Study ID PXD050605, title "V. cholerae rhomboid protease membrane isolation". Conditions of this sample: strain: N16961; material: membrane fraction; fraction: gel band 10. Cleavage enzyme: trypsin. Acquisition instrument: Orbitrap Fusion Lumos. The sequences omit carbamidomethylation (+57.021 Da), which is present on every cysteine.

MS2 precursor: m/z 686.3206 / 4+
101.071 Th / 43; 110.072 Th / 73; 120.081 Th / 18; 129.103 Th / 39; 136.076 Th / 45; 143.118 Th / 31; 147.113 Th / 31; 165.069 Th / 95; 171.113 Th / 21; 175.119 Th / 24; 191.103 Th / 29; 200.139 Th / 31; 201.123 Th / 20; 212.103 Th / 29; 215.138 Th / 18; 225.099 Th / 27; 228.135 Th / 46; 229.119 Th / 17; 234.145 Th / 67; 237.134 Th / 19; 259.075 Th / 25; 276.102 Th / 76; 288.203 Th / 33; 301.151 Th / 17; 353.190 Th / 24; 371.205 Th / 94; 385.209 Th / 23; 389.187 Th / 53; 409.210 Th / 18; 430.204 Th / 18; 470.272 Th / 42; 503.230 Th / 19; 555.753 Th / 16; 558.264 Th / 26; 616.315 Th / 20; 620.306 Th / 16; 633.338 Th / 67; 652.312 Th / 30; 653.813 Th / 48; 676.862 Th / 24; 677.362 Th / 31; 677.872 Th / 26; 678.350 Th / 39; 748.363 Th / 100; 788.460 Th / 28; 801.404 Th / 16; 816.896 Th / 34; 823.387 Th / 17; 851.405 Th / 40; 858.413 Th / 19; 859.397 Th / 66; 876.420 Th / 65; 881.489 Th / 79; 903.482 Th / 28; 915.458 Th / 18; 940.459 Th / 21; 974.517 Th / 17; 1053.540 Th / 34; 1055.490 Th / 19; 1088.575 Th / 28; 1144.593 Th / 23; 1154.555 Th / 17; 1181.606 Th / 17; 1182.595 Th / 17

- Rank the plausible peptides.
  M(+15.99)QINIQGHHIDLTDSM(+15.99)QDYVHSK - very strong

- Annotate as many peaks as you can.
  101.071 imm(Q)
110.072 imm(H)
129.103 y1-18
136.076 imm(Y)
147.113 y1
200.139 int(IN-28)
201.123 int(ID-28)
212.103 b2-64
215.138 int(LT)
225.099 int(HS)
228.135 int(IN)
229.119 int(ID)
234.145 y2
237.134 int(VH)
259.075 b2-17
276.102 b2
353.190 y3-18
371.205 y3
389.187 b3
430.204 y7-17^2
470.272 y4
503.230 b4
555.753 y9^2
616.315 b5
633.338 y5
652.312 b11^2
748.363 y6
801.404 b7
816.896 b14^2
851.405 b15-18^2
858.413 y7-18
859.397 y7-17
876.420 y7

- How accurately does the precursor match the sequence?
  The expected m/z is 686.3207, making the error -0.2 ppm.